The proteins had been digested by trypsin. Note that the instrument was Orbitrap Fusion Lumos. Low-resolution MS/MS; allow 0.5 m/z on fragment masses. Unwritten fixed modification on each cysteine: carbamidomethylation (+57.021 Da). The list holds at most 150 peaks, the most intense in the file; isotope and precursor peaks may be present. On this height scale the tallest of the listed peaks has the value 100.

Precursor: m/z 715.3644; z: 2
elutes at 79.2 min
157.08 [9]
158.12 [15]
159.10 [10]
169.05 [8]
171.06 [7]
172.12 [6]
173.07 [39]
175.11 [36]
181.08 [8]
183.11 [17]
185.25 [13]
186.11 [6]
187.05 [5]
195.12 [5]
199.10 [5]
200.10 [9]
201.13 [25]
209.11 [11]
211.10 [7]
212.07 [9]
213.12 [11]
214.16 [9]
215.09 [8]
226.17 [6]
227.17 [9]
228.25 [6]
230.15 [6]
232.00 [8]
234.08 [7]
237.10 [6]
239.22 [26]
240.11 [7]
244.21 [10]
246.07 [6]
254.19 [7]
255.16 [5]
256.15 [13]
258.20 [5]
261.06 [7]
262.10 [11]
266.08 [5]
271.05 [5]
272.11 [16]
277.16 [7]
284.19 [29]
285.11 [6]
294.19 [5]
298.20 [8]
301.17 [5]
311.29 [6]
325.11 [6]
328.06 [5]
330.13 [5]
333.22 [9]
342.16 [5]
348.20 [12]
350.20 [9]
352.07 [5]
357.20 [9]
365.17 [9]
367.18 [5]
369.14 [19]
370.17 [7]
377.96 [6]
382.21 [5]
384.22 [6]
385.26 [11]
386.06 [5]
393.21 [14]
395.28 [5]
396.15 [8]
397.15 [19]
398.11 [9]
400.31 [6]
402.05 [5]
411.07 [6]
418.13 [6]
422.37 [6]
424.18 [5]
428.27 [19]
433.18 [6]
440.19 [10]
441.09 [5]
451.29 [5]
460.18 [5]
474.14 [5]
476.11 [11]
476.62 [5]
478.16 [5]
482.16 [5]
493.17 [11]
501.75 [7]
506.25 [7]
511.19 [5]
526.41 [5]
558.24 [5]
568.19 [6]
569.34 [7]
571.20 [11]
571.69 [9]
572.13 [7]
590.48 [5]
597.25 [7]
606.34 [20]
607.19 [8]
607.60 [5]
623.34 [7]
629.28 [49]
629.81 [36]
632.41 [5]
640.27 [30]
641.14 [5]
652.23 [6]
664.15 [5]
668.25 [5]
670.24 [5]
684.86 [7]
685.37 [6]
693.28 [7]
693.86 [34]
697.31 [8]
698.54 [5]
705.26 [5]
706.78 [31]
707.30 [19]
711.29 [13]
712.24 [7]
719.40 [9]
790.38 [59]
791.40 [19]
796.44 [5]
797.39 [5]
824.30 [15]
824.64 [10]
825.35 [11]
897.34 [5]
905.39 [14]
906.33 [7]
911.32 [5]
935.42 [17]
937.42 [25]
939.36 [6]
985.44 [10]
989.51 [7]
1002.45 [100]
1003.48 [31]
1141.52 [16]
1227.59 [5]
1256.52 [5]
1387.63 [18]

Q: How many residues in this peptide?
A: 12 residues.

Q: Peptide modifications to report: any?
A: Yes; carbamylation on the N-terminus.

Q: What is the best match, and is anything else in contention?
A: (carb)-EVRPDAIICTGR
Match probability: 0.90

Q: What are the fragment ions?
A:
y1: 175.11
y3: 333.22
y4: 493.17
y5: 606.34
y6: 719.40
y7: 790.38
y8: 905.39
y9: 1002.45
y11++: 629.28
b1: 173.07
b2: 272.11
b3: 428.27
b5: 640.27
b6: 711.29
b7: 824.30
b8: 937.42
y1-H2O: 157.08
y1-NH3: 158.12
y9-NH3: 985.44
y10-NH3: 1141.52
b2-H2O: 254.19
b5-NH3: 623.34
b6-H2O: 693.28
a2: 244.21
a3: 400.31
a7: 796.44
a11: 1227.59
precursor-H2O++: 706.78
y5 iso1: 607.19
b5 iso1: 641.14
b6 iso1: 712.24
y7 iso1: 791.40
y8 iso1: 906.33
y9 iso1: 1003.48

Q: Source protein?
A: NADP-dependent malic enzyme (maeB, P76558), residues 300 to 311.

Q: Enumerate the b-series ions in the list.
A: b1, b2, b3, b5, b6, b7 and b8.

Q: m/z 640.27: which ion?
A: The ion b5 accounts for m/z 640.27: the first 5 residues (EVRPD), charge 1+.